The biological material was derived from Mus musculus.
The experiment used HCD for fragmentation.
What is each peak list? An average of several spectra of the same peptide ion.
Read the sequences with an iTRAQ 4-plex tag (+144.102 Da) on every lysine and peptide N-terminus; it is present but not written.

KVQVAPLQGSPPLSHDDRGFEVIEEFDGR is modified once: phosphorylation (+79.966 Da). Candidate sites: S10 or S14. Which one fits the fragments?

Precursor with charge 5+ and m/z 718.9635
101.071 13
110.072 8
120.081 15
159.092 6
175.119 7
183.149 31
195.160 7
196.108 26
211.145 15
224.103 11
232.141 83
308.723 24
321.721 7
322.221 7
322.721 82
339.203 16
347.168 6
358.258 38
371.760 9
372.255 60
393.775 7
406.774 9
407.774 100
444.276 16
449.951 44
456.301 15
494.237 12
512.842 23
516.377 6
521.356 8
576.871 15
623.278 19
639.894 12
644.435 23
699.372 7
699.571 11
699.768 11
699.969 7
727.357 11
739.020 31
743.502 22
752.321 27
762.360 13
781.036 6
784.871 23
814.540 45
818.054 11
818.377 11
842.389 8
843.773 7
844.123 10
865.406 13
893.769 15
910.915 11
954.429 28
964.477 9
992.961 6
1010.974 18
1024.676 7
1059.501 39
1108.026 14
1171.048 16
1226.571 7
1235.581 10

Localization to S10 is in line with y19^3+ at 739.020, y16^2+ at 954.429 and y18^2+ at 1059.501; localization to S14 is not. The site is S10: KVQVAPLQGS[+79.9663]PPLSHDDRGFEVIEEFDGR.

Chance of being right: 0.99
Fragment matches: imm(Q) = 101.071 | imm(H) = 110.072 | imm(F) = 120.081 | y1 = 175.119 | internal PL-28 = 183.149 | internal PL = 211.145 | y2 = 232.141 | b3^2+ = 322.721 | internal PLQ = 339.203 | y3 = 347.168 | b4^2+ = 372.255 | b5^2+ = 407.774 | b6^2+ = 456.301 | y4 = 494.237 | b7^2+ = 512.842 | b2 = 516.377 | b8^2+ = 576.871 | y5 = 623.278 | b10-98^2+ = 639.894 | b3 = 644.435 | prec-98^5+ = 699.372 | prec-98^5+ isotope = 699.571 | prec-98^5+ 2nd isotope = 699.768 | prec-98^5+ 3rd isotope = 699.969 | y12^2+ = 727.357 | y19^3+ = 739.020 | b4 = 743.502 | y6 = 752.321 | y13^2+ = 784.871 | b5 = 814.540 | y14^2+ = 842.389 | y7 = 865.406 | y15^2+ = 910.915 | y16^2+ = 954.429 | y8 = 964.477 | y17^2+ = 1010.974 | b7 = 1024.676 | y18^2+ = 1059.501 | y19^2+ = 1108.026 | y21-98^2+ = 1171.048